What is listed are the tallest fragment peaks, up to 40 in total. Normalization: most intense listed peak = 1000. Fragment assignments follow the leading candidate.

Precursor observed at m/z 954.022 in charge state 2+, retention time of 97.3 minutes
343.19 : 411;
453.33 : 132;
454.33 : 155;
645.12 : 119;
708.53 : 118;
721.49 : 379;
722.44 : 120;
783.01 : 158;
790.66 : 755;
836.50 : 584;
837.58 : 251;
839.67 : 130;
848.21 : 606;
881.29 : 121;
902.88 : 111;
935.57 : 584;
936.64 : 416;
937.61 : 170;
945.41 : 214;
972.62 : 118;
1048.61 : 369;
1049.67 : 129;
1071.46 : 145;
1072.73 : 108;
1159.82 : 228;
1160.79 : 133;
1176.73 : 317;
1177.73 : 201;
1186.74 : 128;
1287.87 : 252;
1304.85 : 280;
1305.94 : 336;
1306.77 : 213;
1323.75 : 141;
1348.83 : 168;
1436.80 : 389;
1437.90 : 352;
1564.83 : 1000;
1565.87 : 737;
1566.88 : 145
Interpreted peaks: y3 (343.19); y4-H2O (453.33); y4-NH3 (454.33); y6 (721.49); y6 M+1 (722.44); b13^2+ (783.01); y13^2+ (790.66); y7 (836.50); y7 M+1 (837.58); y14^2+ (848.21); b15^2+ (881.29); y8 (935.57); y8 M+1 (936.64); b8 (972.62); y9 (1048.61); y9 M+1 (1049.67); y10 (1176.73); y10 M+1 (1177.73); b10 (1186.74); y11 (1304.85); b11 (1323.75); b12 (1436.80); b12 M+1 (1437.90); b13 (1564.83); b13 M+1 (1565.87)
Potential peptides:
  LVDFQQQIVDHIQPVK (0.99)
Elemental formula: C87H139N23O25 | Theoretical neutral mass: 1906.0312 Da | Matched intensity: 77% | Cleavages seen: 12 of 15 | Neutral mass: 1906.029 Da | Residues whose order the peaks leave open: L1-V2, F4-Q5, P14-V15

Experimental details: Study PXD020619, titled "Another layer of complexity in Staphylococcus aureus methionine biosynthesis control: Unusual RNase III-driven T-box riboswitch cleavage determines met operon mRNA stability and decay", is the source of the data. The analysed material came from Staphylococcus aureus subsp. aureus str. Newman. Recorded for this sample: strain: Newman; material: cells; medium: chemically defined medium without methionine; treatment: methionine addition after methionine deprivation; dose: 10 mM methionine; time: 240 min after methionine addition; method: Orbitrap Elite, label-free. enzyme=trypsin. Fragmentation mode: CID. Low-resolution MS/MS; allow 0.5 m/z on fragment masses.